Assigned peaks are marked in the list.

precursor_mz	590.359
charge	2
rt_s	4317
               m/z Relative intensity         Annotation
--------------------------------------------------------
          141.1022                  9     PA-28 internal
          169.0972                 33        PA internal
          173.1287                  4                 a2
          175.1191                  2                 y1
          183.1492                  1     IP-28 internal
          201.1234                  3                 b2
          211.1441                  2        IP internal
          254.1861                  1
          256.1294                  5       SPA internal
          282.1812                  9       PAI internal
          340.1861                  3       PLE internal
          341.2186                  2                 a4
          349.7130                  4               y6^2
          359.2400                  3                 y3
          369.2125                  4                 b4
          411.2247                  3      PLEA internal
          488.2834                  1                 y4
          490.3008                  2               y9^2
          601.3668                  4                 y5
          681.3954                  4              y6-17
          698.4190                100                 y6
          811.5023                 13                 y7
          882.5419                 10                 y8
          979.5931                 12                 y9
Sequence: LSPAIPLEALR (99%)
Modified residues: none
Monoisotopic mass: 1178.7023 Da
Share of listed intensity explained: 100%
Cleavages seen: 8 of 10
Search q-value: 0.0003
Observed mass: 1178.703 Da
Order taken from the database: L1-S2, A9-L10

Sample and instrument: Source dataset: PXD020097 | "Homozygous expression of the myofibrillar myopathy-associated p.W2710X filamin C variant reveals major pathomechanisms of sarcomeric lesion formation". Origin (species): Mus musculus. Experimental condition: material: soleus muscle fiber sarcoplasm, laser-microdissected; extract: tryptic digest. Protease: trypsin. The data come from Q Exactive.